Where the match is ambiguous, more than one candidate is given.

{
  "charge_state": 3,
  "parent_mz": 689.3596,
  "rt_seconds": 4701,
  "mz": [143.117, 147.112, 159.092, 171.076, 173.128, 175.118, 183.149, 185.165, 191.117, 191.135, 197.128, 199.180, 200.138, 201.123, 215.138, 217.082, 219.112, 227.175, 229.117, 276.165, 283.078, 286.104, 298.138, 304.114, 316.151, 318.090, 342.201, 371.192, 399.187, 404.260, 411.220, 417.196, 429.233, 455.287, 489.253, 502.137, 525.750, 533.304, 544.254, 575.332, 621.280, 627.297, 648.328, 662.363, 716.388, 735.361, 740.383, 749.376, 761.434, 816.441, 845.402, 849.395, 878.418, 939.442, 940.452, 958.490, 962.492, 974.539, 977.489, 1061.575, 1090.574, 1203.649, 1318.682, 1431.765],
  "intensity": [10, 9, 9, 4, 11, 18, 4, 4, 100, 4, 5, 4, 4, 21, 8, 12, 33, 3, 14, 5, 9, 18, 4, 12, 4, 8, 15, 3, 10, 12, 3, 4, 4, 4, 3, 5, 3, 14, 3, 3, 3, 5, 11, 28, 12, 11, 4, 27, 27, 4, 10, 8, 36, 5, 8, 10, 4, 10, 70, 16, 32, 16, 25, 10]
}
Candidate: AFTDSILDLIVETDETRK (confidence 0.99)
Modifications: none | Elemental formula: C90H148N22O33 | Calculated monoisotopic mass: 2065.0579 Da | Error: -0.5 ppm | Share of listed intensity explained: 69% | Protein match: Glutamate/phenylalanine/leucine/valine/L-tryptophan dehydrogenase C-terminal domain-containing protein (PHATRDRAFT_45239, B7FWY4) | Residues: 635-652 | Precursor neutral mass: 2065.057 Da
Fragment assignments: {"a2": 191.117, "y8": 977.489, "y7": 878.418, "b2": 219.112, "y9": 1090.574, "y6": 749.376, "y11": 1318.682, "internal SI": 201.123, "internal TDS-H2O": 286.104, "y10": 1203.649, "internal ILD": 342.201, "y4": 533.304, "internal LD": 229.117, "internal TD": 217.082, "y3": 404.260, "y12^2": 716.388, "internal TDS": 304.114, "y5": 648.328, "internal SI-CO": 173.128, "b9-H2O": 958.490, "y12": 1431.765, "b8-H2O": 845.402, "y1": 147.112, "y5-NH3^2": 316.151, "internal IL-CO": 199.180, "internal TDSI": 417.196, "internal DSIL": 429.233, "y14^2": 816.441, "internal ILDL": 455.287, "y8^2": 489.253, "internal IL": 227.175}

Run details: The sample originates from Phaeodactylum tricornutum. The sample: material: cells. The protease here was trypsin. Acquisition was done on Q Exactive Plus.